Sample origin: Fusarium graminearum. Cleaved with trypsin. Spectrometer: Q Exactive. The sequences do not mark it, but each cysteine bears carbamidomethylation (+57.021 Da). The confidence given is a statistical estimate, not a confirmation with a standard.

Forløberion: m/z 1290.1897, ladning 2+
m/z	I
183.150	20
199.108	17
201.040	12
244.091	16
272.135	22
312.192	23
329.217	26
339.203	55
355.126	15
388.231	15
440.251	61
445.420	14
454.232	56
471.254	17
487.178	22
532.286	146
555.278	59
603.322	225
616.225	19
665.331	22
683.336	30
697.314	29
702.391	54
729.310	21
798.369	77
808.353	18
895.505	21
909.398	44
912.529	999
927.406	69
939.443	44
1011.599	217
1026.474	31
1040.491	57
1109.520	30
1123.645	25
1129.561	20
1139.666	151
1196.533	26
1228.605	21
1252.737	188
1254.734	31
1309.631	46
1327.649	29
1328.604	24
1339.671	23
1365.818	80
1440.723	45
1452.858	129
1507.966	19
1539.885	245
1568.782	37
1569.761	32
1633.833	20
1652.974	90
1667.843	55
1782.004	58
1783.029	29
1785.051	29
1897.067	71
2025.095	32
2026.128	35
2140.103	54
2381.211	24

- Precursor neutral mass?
  Result 2578.365 Da; calc: (m/z − 1.00728) × 2.

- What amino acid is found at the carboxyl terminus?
  Arginine, written R.

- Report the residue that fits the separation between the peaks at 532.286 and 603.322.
  The residue matching the gap of 71.036 is alanine (A), residue mass 71.037.

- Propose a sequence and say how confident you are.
  TPIQDQDELSSLLQVPLVAGSVNR - 99%

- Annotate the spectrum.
  912.529: y9 | 1539.885: y15 | 603.322: y6 | 1011.599: y10 | 1252.737: y12 | 1139.666: y11 | 532.286: y5 | 1452.858: y14 | 1652.974: y16 | 1365.818: y13 | 798.369: b7 | 927.406: b8 | 440.251: b4 | 555.278: b5 | 1782.004: y17 | 1040.491: b9 | 454.232: internal PIQD | 1667.843: b15 | 339.203: internal PIQ | 702.391: y7 | 1309.631: b12-H2O | 1440.723: b13 | 909.398: b8-H2O | 1568.782: b14 | 2025.095: y19 | 683.336: b6 | 1109.520: b10-H2O | 1327.649: b12 | 697.314: internal PIQDQD | 1196.533: b11-H2O | 312.192: b3 | 272.135: y2-NH3 | 487.178: internal QDQD | 665.331: b6-H2O | 895.505: y9-NH3 | 199.108: b2 | 244.091: internal QD | 388.231: y3

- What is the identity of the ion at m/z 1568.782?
  The peak at m/z 1568.782 comes from b14, that is, the first 14 residues (TPIQDQDELSSLLQ), charge 1+.

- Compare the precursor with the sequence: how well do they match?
  Expected m/z 1290.1874; deviation +1.8 ppm.

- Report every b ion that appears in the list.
  b2, b3, b4, b5, b6, b7, b8, b9, b12, b13, b14 and b15.